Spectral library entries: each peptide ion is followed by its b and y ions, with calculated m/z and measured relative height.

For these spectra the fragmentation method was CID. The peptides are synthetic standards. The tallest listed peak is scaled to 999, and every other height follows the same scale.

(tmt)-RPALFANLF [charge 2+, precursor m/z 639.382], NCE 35
m/z: 279.1703 Int.: 20 y2, m/z: 386.2713 Int.: 40 b1, m/z: 407.7605 Int.: 40 b5++, m/z: 443.2790 Int.: 80 b6++, m/z: 464.2504 Int.: 10 y4, m/z: 483.3241 Int.: 30 b2, m/z: 500.3005 Int.: 999 b7++, m/z: 554.3612 Int.: 70 b3, m/z: 556.8425 Int.: 460 b8++, m/z: 611.3188 Int.: 330 y5
m/z: 667.4453 Int.: 40 b4, m/z: 724.4028 Int.: 759 y6, m/z: 814.5137 Int.: 40 b5, m/z: 885.5508 Int.: 80 b6, m/z: 892.4927 Int.: 20 y8, m/z: 999.5937 Int.: 160 b7, m/z: 1112.6777 Int.: 20 b8

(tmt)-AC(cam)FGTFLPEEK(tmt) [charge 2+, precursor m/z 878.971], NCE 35
m/z: 301.2073 Int.: 50 b1, m/z: 376.2757 Int.: 170 y1, m/z: 461.2380 Int.: 110 b2, m/z: 505.3183 Int.: 160 y2, m/z: 608.3064 Int.: 90 b3, m/z: 634.3609 Int.: 30 y3, m/z: 665.3278 Int.: 80 b4, m/z: 731.4137 Int.: 999 y4, m/z: 766.3755 Int.: 160 b5, m/z: 844.4977 Int.: 220 y5
m/z: 913.4440 Int.: 380 b6, m/z: 991.5662 Int.: 150 y6, m/z: 1026.5280 Int.: 699 b7, m/z: 1092.6139 Int.: 70 y7, m/z: 1149.6353 Int.: 200 y8, m/z: 1252.6234 Int.: 140 b9, m/z: 1296.7037 Int.: 110 y9, m/z: 1381.6660 Int.: 150 b10, m/z: 1456.7344 Int.: 110 y10

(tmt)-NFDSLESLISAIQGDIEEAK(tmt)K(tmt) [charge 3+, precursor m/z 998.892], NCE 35
m/z: 344.2131 Int.: 85 b1, m/z: 367.2704 Int.: 64 y2++, m/z: 376.2757 Int.: 425 y1, m/z: 402.7890 Int.: 234 y3++, m/z: 467.3103 Int.: 213 y4++, m/z: 491.2816 Int.: 128 b2, m/z: 531.8316 Int.: 106 y5++, m/z: 588.3737 Int.: 510 y6++, m/z: 606.3085 Int.: 659 b3, m/z: 645.8871 Int.: 64 y7++
m/z: 674.3978 Int.: 276 y8++, m/z: 693.3405 Int.: 213 b4, m/z: 733.5336 Int.: 255 y2, m/z: 738.4271 Int.: 191 y9++, m/z: 794.9692 Int.: 361 y10++, m/z: 804.5707 Int.: 255 y3, m/z: 806.4246 Int.: 383 b5, m/z: 830.4877 Int.: 340 y11++, m/z: 874.0037 Int.: 468 y12++, m/z: 930.5458 Int.: 446 y13++
m/z: 933.6133 Int.: 531 y4, m/z: 935.4672 Int.: 617 b6, m/z: 987.0878 Int.: 170 y14++, m/z: 1022.4992 Int.: 255 b7, m/z: 1030.6038 Int.: 510 y15++, m/z: 1062.6559 Int.: 361 y5, m/z: 1095.1251 Int.: 213 y16++, m/z: 1135.5833 Int.: 404 b8, m/z: 1151.6671 Int.: 64 y17++, m/z: 1175.7400 Int.: 234 y6
m/z: 1195.1831 Int.: 999 y18++, m/z: 1248.6674 Int.: 404 b9, m/z: 1252.6967 Int.: 234 y19++, m/z: 1290.7670 Int.: 170 y7, m/z: 1310.1996 Int.: 383 b20++, m/z: 1326.2308 Int.: 170 y20++, m/z: 1335.6993 Int.: 149 b10, m/z: 1347.7885 Int.: 510 y8, m/z: 1406.7365 Int.: 85 b11, m/z: 1475.8469 Int.: 255 y9
m/z: 1519.8206 Int.: 191 b12, m/z: 1588.9310 Int.: 149 y10, m/z: 1647.8792 Int.: 85 b13, m/z: 1659.9681 Int.: 64 y11, m/z: 1704.9006 Int.: 21 b14, m/z: 1747.0002 Int.: 128 y12, m/z: 1819.9275 Int.: 170 b15, m/z: 1860.0842 Int.: 21 y13

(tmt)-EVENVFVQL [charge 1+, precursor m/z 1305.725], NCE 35
m/z: 458.2812 Int.: 40 b2, m/z: 587.3238 Int.: 130 b3, m/z: 701.3668 Int.: 300 b4, m/z: 719.4086 Int.: 80 y6, m/z: 800.4351 Int.: 579 b5, m/z: 947.5197 Int.: 779 y8, m/z: 1046.5720 Int.: 999 b7, m/z: 1174.6306 Int.: 709 b8

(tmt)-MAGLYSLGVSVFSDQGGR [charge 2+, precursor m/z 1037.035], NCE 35
m/z: 361.2107 Int.: 271 b1, m/z: 417.2205 Int.: 871 y4, m/z: 432.2478 Int.: 257 b2, m/z: 489.2693 Int.: 542 b3, m/z: 532.2474 Int.: 29 y5, m/z: 602.3533 Int.: 814 b4, m/z: 611.3148 Int.: 14 y12++, m/z: 619.2794 Int.: 114 y6, m/z: 654.8307 Int.: 71 y13++, m/z: 736.3624 Int.: 43 y14++
m/z: 765.4167 Int.: 642 b5, m/z: 766.3478 Int.: 528 y7, m/z: 792.9045 Int.: 43 y15++, m/z: 821.4152 Int.: 43 y16++, m/z: 852.4487 Int.: 599 b6, m/z: 856.9338 Int.: 114 y17++, m/z: 865.4163 Int.: 200 y8, m/z: 952.4483 Int.: 714 y9, m/z: 965.5328 Int.: 485 b7, m/z: 1022.5542 Int.: 500 b8
m/z: 1051.5167 Int.: 200 y10, m/z: 1108.5382 Int.: 999 y11, m/z: 1121.6227 Int.: 557 b9, m/z: 1208.6547 Int.: 214 b10, m/z: 1221.6222 Int.: 328 y12, m/z: 1307.7230 Int.: 100 b11, m/z: 1308.6543 Int.: 771 y13, m/z: 1454.7915 Int.: 171 b12, m/z: 1471.7175 Int.: 542 y14, m/z: 1541.8235 Int.: 57 b13
m/z: 1584.8016 Int.: 114 y15, m/z: 1641.8231 Int.: 357 y16, m/z: 1656.8505 Int.: 528 b14, m/z: 1712.8602 Int.: 300 y17, m/z: 1784.9091 Int.: 43 b15, m/z: 1841.9305 Int.: 29 b16, m/z: 1898.9520 Int.: 43 b17

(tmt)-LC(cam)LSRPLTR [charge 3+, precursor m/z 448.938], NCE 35
m/z: 175.1190 Int.: 170 y1, m/z: 243.6554 Int.: 120 y4++, m/z: 276.1666 Int.: 50 y2, m/z: 343.2543 Int.: 90 b1, m/z: 365.2219 Int.: 30 y6++, m/z: 389.2507 Int.: 60 y3, m/z: 421.7640 Int.: 50 y7++, m/z: 430.2547 Int.: 779 b5++, m/z: 478.7811 Int.: 30 b6++, m/z: 486.3035 Int.: 999 y4
m/z: 501.7793 Int.: 140 y8++, m/z: 503.2849 Int.: 330 b2, m/z: 535.3231 Int.: 190 b7++, m/z: 585.8469 Int.: 430 b8++, m/z: 616.3690 Int.: 230 b3, m/z: 642.4045 Int.: 20 y5, m/z: 703.4010 Int.: 100 b4, m/z: 842.5207 Int.: 50 y7

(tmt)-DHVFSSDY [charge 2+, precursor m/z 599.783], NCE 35
m/z: 182.0812 Int.: 20 y1, m/z: 297.1081 Int.: 60 y2, m/z: 345.1971 Int.: 20 b1, m/z: 364.7001 Int.: 110 b4++, m/z: 384.1401 Int.: 20 y3, m/z: 408.2161 Int.: 60 b5++, m/z: 427.6876 Int.: 60 y7++, m/z: 451.7321 Int.: 60 b6++, m/z: 471.1722 Int.: 60 y4, m/z: 482.2561 Int.: 90 b2
m/z: 509.2456 Int.: 999 b7++, m/z: 581.3245 Int.: 400 b3, m/z: 618.2406 Int.: 70 y5, m/z: 717.3090 Int.: 20 y6, m/z: 728.3929 Int.: 220 b4, m/z: 815.4249 Int.: 60 b5, m/z: 854.3679 Int.: 20 y7, m/z: 902.4570 Int.: 30 b6, m/z: 1017.4839 Int.: 20 b7

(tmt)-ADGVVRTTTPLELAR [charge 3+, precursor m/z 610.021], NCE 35
m/z: 175.1190 Int.: 30 y1, m/z: 246.1561 Int.: 10 y2, m/z: 301.2073 Int.: 40 b1, m/z: 349.7134 Int.: 40 y6++, m/z: 359.2401 Int.: 160 y3, m/z: 400.2372 Int.: 20 y7++, m/z: 414.2505 Int.: 120 b6++, m/z: 416.2343 Int.: 380 b2, m/z: 450.7611 Int.: 20 y8++, m/z: 464.7743 Int.: 40 b7++
m/z: 473.2557 Int.: 60 b3, m/z: 488.2827 Int.: 40 y4, m/z: 501.2849 Int.: 20 y9++, m/z: 515.2982 Int.: 30 b8++, m/z: 565.8220 Int.: 110 b9++, m/z: 572.3242 Int.: 140 b4, m/z: 579.3355 Int.: 60 y10++, m/z: 614.3484 Int.: 10 b10++, m/z: 628.8697 Int.: 30 y11++, m/z: 671.3926 Int.: 240 b5
m/z: 678.4039 Int.: 20 y12++, m/z: 698.4196 Int.: 230 y6, m/z: 706.9146 Int.: 999 y13++, m/z: 735.4117 Int.: 729 b12++, m/z: 764.4281 Int.: 40 y14++, m/z: 791.9537 Int.: 330 b13++, m/z: 799.4672 Int.: 110 y7, m/z: 827.4937 Int.: 260 b6, m/z: 900.5149 Int.: 60 y8, m/z: 1001.5626 Int.: 80 y9

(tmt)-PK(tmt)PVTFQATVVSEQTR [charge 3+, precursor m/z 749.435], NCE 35
m/z: 276.1666 Int.: 20 y2, m/z: 342.7441 Int.: 80 b2++, m/z: 391.2704 Int.: 30 b3++, m/z: 404.2252 Int.: 80 y3, m/z: 440.8047 Int.: 90 b4++, m/z: 491.3285 Int.: 130 b5++, m/z: 533.2678 Int.: 50 y4, m/z: 559.7936 Int.: 10 y10++, m/z: 564.8627 Int.: 160 b6++, m/z: 620.2998 Int.: 250 y5
m/z: 628.8920 Int.: 999 b7++, m/z: 633.3279 Int.: 20 y11++, m/z: 664.4105 Int.: 549 b8++, m/z: 683.8517 Int.: 30 y12++, m/z: 684.4809 Int.: 100 b2, m/z: 714.9344 Int.: 340 b9++, m/z: 719.3682 Int.: 490 y6, m/z: 733.3859 Int.: 40 y13++, m/z: 764.4686 Int.: 180 b10++, m/z: 781.5336 Int.: 10 b3
m/z: 814.0028 Int.: 250 b11++, m/z: 818.4366 Int.: 220 y7, m/z: 857.5188 Int.: 70 b12++, m/z: 880.6021 Int.: 50 b4, m/z: 919.4843 Int.: 360 y8, m/z: 922.0401 Int.: 40 b13++, m/z: 960.5413 Int.: 30 y15++, m/z: 981.6497 Int.: 40 b5, m/z: 986.0694 Int.: 30 b14++, m/z: 990.5214 Int.: 340 y9
m/z: 1036.5933 Int.: 110 b15++, m/z: 1118.5801 Int.: 110 y10, m/z: 1128.7181 Int.: 40 b6, m/z: 1256.7767 Int.: 10 b7, m/z: 1265.6484 Int.: 60 y11, m/z: 1327.8138 Int.: 20 b8, m/z: 1366.6962 Int.: 60 y12, m/z: 1562.8173 Int.: 70 y14

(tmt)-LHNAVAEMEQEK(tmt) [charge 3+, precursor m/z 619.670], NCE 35
m/z: 240.6602 Int.: 20 b2++, m/z: 297.6817 Int.: 70 b3++, m/z: 317.1921 Int.: 20 y3++, m/z: 333.2003 Int.: 180 b4++, m/z: 343.2543 Int.: 20 b1, m/z: 376.2757 Int.: 519 y1, m/z: 381.7134 Int.: 30 y4++, m/z: 382.7345 Int.: 180 b5++, m/z: 418.2530 Int.: 190 b6++, m/z: 447.2336 Int.: 50 y5++
m/z: 480.3132 Int.: 30 b2, m/z: 482.7743 Int.: 639 b7++, m/z: 505.3183 Int.: 460 y2, m/z: 511.7549 Int.: 20 y6++, m/z: 547.2735 Int.: 90 y7++, m/z: 548.2946 Int.: 559 b8++, m/z: 594.3561 Int.: 10 b3, m/z: 596.8077 Int.: 30 y8++, m/z: 612.8159 Int.: 120 b9++, m/z: 632.3262 Int.: 20 y9++
m/z: 633.3769 Int.: 390 y3, m/z: 665.3932 Int.: 60 b4, m/z: 676.8452 Int.: 699 b10++, m/z: 741.3665 Int.: 999 b11++, m/z: 762.4195 Int.: 270 y4, m/z: 764.4617 Int.: 190 b5, m/z: 835.4988 Int.: 100 b6, m/z: 893.4600 Int.: 140 y5, m/z: 964.5413 Int.: 120 b7, m/z: 1022.5026 Int.: 30 y6
m/z: 1093.5397 Int.: 40 y7, m/z: 1095.5818 Int.: 40 b8, m/z: 1224.6244 Int.: 30 b9

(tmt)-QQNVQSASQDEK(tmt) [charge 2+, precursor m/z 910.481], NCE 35
m/z: 358.2288 Int.: 70 b1, m/z: 376.2757 Int.: 330 y1, m/z: 486.2874 Int.: 30 b2, m/z: 497.2561 Int.: 30 y7++, m/z: 505.3183 Int.: 959 y2, m/z: 600.3303 Int.: 310 b3, m/z: 620.3453 Int.: 200 y3, m/z: 699.3987 Int.: 430 b4, m/z: 731.8704 Int.: 120 y11++, m/z: 748.4039 Int.: 120 y4
m/z: 827.4573 Int.: 480 b5, m/z: 835.4359 Int.: 340 y5, m/z: 914.4893 Int.: 10 b6, m/z: 985.5264 Int.: 240 b7, m/z: 993.5050 Int.: 569 y7, m/z: 1072.5585 Int.: 140 b8, m/z: 1121.5636 Int.: 250 y8, m/z: 1200.6171 Int.: 50 b9, m/z: 1220.6320 Int.: 170 y9, m/z: 1315.6439 Int.: 999 b10
m/z: 1334.6749 Int.: 160 y10, m/z: 1444.6865 Int.: 280 b11, m/z: 1462.7335 Int.: 220 y11

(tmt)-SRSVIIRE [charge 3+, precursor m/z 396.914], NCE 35
m/z: 148.0604 Int.: 43 y1, m/z: 209.1264 Int.: 29 y3++, m/z: 237.1553 Int.: 637 b2++, m/z: 265.6685 Int.: 116 y4++, m/z: 280.6713 Int.: 261 b3++, m/z: 304.1616 Int.: 101 y2, m/z: 315.2027 Int.: 29 y5++, m/z: 317.2022 Int.: 116 b1, m/z: 330.2055 Int.: 130 b4++, m/z: 358.7187 Int.: 319 y6++
m/z: 386.7476 Int.: 999 b5++, m/z: 417.2456 Int.: 565 y3, m/z: 436.7693 Int.: 29 y7++, m/z: 443.2896 Int.: 449 b6++, m/z: 473.3033 Int.: 29 b2, m/z: 530.3297 Int.: 811 y4, m/z: 629.3981 Int.: 246 y5, m/z: 716.4301 Int.: 217 y6, m/z: 772.4879 Int.: 29 b5

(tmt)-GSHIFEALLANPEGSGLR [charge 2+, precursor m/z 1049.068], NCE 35
m/z: 345.2245 Int.: 20 y3, m/z: 374.2237 Int.: 90 b2, m/z: 432.2565 Int.: 10 y4, m/z: 489.2780 Int.: 250 y5, m/z: 507.2724 Int.: 20 y10++, m/z: 511.2826 Int.: 350 b3, m/z: 599.3451 Int.: 20 b9++, m/z: 618.3206 Int.: 30 y6, m/z: 624.3667 Int.: 420 b4, m/z: 715.3734 Int.: 440 y7
m/z: 771.4351 Int.: 250 b5, m/z: 829.4163 Int.: 420 y8, m/z: 862.4600 Int.: 30 y16++, m/z: 900.4777 Int.: 999 b6, m/z: 971.5148 Int.: 509 b7, m/z: 1013.5374 Int.: 440 y10, m/z: 1084.5989 Int.: 460 b8, m/z: 1126.6215 Int.: 330 y11, m/z: 1197.6586 Int.: 889 y12, m/z: 1268.7201 Int.: 290 b10
m/z: 1326.7012 Int.: 270 y13, m/z: 1382.7629 Int.: 360 b11, m/z: 1473.7697 Int.: 639 y14, m/z: 1586.8536 Int.: 160 y15, m/z: 1608.8583 Int.: 90 b13, m/z: 1723.9126 Int.: 70 y16, m/z: 1810.9446 Int.: 30 y17, m/z: 1923.0173 Int.: 60 b17